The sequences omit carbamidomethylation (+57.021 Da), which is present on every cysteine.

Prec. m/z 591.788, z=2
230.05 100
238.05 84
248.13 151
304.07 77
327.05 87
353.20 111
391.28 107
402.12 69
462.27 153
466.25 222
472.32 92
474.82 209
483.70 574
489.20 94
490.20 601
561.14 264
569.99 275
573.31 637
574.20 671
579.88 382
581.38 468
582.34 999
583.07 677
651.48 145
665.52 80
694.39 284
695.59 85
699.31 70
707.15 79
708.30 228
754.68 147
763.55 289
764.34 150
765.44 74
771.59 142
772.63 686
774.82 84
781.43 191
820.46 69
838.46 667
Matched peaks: 238.05 [y2]; 327.05 [b3-H2O]; 353.20 [y3]; 391.28 [y7++]; 402.12 [b4]; 466.25 [y4]; 483.70 [y9++]; 489.20 [b5]; 581.38 [y5]; 582.34 [precursor-H2O++]; 694.39 [y6]; 695.59 [y6 isotope]; 699.31 [b7-H2O]; 781.43 [y7]; 820.46 [y8-H2O]; 838.46 [y8]
Candidate peptides:
1. DTQGSLDLDGR[+6.0201] [confident]
Explained intensity: 40%
Bond coverage: 8 of 10
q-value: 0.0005
From protein: Dedicator of cytokinesis protein 11 (DOCK11, Q5JSL3)
Residues: 537-547
Protein's organism: Homo sapiens
Observed mass: 1181.561 Da

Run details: Organism of origin: Homo sapiens. Recorded for this sample: strain: Flp-In T-REx 293; material: cells; time: 3 h induction. Proteins were subjected to digestion with trypsin. What were the spectra measured on? LTQ Orbitrap Elite. Fragment m/z values are accurate only to about 0.5.